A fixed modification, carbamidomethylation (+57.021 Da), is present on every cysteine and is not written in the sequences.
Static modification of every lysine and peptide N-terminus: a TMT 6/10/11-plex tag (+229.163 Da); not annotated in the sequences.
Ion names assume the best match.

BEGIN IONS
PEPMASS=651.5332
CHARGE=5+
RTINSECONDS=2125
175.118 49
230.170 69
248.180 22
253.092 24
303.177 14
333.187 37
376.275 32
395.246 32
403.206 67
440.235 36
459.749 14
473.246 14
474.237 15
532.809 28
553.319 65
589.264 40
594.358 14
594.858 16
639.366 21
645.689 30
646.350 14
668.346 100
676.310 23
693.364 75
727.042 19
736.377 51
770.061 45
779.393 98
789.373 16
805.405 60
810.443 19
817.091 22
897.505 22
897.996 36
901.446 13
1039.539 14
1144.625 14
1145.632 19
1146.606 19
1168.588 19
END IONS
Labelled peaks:
668.35  y5
779.39  b16(3+)
693.36  b14(3+)
230.17  cleaved tag
403.21  y6(2+)
553.32  y4
805.41  y6
736.38  b15(3+)
175.12  y1
589.26  b3
440.24  y3
253.09  int. HD
817.09  b17(3+)
1168.59  b16(2+)
789.37  b5
474.24  b2
1039.54  b14(2+)
473.25  b6(2+)
303.18  y2
459.75  y7(2+)
Likeliest peptide: EDDSIRPFKVETSDEEIHDLHQR
Probability: 0.99
PTMs: only the fixed ones | Elemental formula: C134[13C]8H223N37[15N]2O48 | Theoretical neutral mass: 3252.6417 Da | Precursor mass error: -3.7 ppm | Intensity explained: 64% | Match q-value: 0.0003 | Protein match: Epoxide hydrolase 1 (EPHX1, P07099) | Location: 44-66 | Measured neutral mass: 3252.630 Da | Order taken from the database: E1-D2, S4-I5, P7-D14

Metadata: The sample was taken from Homo sapiens. Sample conditions: strain: SaOS-2; material: osteosarcoma cells; tmt mix: MST4 overexpression and empty vector control, three replicates each. Proteins were subjected to digestion with trypsin. Instrument and fragmentation method: Orbitrap Fusion, HCD.